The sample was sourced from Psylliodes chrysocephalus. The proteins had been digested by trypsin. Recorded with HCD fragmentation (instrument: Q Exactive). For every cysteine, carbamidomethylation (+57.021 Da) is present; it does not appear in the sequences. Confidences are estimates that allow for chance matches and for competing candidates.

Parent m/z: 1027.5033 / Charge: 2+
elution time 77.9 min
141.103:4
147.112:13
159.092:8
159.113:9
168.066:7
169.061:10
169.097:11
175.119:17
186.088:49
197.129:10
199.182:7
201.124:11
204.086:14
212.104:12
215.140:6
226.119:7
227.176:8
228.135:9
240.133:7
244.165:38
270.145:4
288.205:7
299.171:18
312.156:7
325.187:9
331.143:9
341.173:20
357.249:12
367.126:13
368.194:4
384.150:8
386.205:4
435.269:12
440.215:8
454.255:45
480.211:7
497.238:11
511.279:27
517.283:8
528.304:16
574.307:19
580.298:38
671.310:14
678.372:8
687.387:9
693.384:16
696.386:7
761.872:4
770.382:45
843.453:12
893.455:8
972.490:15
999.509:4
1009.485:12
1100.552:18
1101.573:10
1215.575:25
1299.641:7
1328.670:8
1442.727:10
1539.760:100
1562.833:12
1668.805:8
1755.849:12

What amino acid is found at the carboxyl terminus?
Residue: arginine (R).

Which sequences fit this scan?
GQLSEPNLDQEFNFFLR - confident

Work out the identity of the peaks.
175.119,y1
288.205,y2
435.269,y3
696.386,y5
843.453,y6
972.490,y7
1100.552,y8
1215.575,y9
1328.670,y10
1442.727,y11
1539.760,y12
770.382,y12^2+
1668.805,y13
1755.849,y14
186.088,b2
299.171,b3
386.205,b4
761.872,y12-NH3^2+
169.061,b2-NH3
368.194,b4-H2O
497.238,b5-H2O
201.124,LS internal
212.104,PN internal
228.135,NL internal
325.187,PNL internal
440.215,PNLD internal

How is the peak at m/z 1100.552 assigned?
Peak m/z 1100.552 -> y8: the last 8 residues (QEFNFFLR), charge 1+.

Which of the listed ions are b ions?
b2, b3 and b4.